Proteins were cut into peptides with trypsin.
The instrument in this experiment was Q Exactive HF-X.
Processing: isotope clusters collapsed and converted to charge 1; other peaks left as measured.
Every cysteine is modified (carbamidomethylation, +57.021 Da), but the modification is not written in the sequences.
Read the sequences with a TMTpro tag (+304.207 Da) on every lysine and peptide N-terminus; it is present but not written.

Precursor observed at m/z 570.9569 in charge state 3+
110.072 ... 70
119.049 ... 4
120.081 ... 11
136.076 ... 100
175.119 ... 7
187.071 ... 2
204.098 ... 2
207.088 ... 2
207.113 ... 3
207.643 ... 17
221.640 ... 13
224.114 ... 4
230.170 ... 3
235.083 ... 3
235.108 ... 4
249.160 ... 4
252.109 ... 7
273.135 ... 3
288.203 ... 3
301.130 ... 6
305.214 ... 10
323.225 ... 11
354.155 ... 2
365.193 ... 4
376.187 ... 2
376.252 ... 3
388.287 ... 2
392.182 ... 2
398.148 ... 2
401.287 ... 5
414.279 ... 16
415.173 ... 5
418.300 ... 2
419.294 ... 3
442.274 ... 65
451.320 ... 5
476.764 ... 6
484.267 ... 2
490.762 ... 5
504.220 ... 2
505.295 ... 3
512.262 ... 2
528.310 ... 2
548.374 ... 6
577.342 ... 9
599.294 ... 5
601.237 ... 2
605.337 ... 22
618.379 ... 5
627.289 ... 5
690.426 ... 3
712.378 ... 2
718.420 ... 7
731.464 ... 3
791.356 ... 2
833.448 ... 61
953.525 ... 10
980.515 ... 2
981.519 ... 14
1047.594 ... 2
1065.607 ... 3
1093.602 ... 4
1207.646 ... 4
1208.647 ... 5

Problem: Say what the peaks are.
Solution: 204.098 = y2+ +AN, 504.220 = y4+ +HY, 442.274 = b1+ +H, 221.640 = b1++, 605.337 = b2+ +Y, 718.420 = b3+ +L, 833.448 = b4+ +D, 980.515 = b5+ +F, 490.762 = b5++, 1093.602 = b6+ +I, 1207.646 = b7+ +N, 187.071 = y2-NH3+, 601.237 = y5-NH3+, 414.279 = a1+, 577.342 = a2+, 690.426 = a3+, 1065.607 = a6+, 207.113 = int. YA-CO, 224.114 = int. NH-CO, 235.108 = int. YA, 252.109 = int. NH, 273.135 = int. HY-CO, 301.130 = int. HY, 365.193 = int. INH, 376.187 = int. LDF, 392.182 = int. YLD, 415.173 = int. NHY, 512.262 = int. FINH, 110.072 = Imm-H, 120.081 = Imm-F, 136.076 = Imm-Y, 305.214 = intact tag, 1208.647 = b7+ 13C

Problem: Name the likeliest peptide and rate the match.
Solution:
#1 HYLDFINHYAN | 99%

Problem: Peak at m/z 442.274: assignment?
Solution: Peak m/z 442.274 -> b1+: the first residue (H), charge 1+.

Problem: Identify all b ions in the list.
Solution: b1, b2, b3, b4, b5, b6 and b7.

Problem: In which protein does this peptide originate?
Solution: Cytoplasmic dynein 1 heavy chain 1 (DYNC1H1, Q14204), residues 3175 to 3185.